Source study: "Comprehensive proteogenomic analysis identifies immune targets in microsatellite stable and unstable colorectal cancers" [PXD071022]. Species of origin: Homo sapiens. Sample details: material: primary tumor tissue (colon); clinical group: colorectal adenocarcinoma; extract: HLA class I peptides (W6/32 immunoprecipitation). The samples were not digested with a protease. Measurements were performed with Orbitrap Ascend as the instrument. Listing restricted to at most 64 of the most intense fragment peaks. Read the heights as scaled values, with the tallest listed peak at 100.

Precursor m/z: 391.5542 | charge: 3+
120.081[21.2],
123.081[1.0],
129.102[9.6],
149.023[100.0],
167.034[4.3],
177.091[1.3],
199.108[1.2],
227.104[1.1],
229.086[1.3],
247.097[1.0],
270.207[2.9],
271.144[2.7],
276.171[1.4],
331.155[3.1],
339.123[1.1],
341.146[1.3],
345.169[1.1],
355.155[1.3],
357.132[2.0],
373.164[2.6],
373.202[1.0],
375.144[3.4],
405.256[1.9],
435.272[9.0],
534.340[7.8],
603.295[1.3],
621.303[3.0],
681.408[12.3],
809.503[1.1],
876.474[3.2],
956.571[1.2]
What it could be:
1) ESFKFVRLF, 0.99
Mods: none | Calculated monoisotopic mass: 1171.6390 Da | Mass error: +1.5 ppm | Share of listed intensity explained: 29% | Bonds covered: 5 of 8 | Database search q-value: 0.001 | Source protein: Translation initiation factor eIF2B subunit alpha (EIF2B1, Q14232) | Location: 231-239 | Species: Homo sapiens | Precursor neutral mass: 1171.641 Da | Residues the ladder does not order: E1-S2, R7-F9
Fragment ions: 120.081 is immonium F, 405.256 is y6 2+, 435.272 is y3, 534.340 is y4, 621.303 is b5-H2O, 681.408 is y5, 809.503 is y6, 876.474 is b7-H2O, 956.571 is y7